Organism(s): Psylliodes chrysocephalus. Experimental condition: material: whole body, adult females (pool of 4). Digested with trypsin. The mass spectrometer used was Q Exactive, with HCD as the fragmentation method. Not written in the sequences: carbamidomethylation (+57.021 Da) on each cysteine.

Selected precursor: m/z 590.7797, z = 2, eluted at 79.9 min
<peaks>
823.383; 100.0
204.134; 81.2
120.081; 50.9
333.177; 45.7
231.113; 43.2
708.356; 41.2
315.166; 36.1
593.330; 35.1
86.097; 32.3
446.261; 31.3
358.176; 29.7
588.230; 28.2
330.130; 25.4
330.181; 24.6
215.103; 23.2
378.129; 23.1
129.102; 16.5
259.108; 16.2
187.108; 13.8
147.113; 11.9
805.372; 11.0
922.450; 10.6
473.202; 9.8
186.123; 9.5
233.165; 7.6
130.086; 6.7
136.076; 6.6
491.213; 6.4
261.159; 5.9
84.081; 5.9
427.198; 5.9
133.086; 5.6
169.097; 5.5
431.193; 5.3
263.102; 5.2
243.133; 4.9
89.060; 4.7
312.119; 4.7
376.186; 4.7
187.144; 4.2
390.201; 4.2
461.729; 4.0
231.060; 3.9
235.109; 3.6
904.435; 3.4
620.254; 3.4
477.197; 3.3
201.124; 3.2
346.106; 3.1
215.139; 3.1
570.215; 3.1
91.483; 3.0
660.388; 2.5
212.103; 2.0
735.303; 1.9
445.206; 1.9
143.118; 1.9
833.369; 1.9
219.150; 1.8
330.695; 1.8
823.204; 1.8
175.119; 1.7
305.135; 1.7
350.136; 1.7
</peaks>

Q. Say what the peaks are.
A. 823.383 [y7] | 204.134 [y2] | 120.081 [imm(F)] | 333.177 [y3] | 231.113 [a2] | 708.356 [y6] | 315.166 [y3-H2O] | 593.330 [y5] | 86.097 [imm(L/I)] | 446.261 [y4] | 358.176 [b3] | 588.230 [b5] | 330.130 [int VDD] | 330.181 [a3] | 215.103 [int VD] | 378.129 [int DDF] | 129.102 [y1-H2O] | 259.108 [b2] | 187.108 [y2-NH3] | 147.113 [y1] | 805.372 [y7-H2O] | 922.450 [y8] | 473.202 [b4] | 186.123 [y2-H2O] | 233.165 [int FL-CO] | 130.086 [y1-NH3] | 491.213 [int DDFL] | 261.159 [int FL] | 84.081 [imm(K-NH3)] | 263.102 [int DF] | 243.133 [int LE] | 376.186 [int DFL] | 390.201 [int FLE] | 461.729 [y8 2+] | 231.060 [int DD] | 235.109 [int DF-CO] | 904.435 [y8-H2O] | 477.197 [int FVDD] | 215.139 [int LE-CO] | 570.215 [b5-H2O] | 735.303 [b6] | 445.206 [a4]

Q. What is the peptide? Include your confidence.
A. [Gln->pyro-Glu]-QFVDDFLEGK [0.99]

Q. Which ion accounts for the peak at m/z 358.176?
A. At m/z 358.176: b3, corresponding to the first 3 residues (QFV), charge 1+.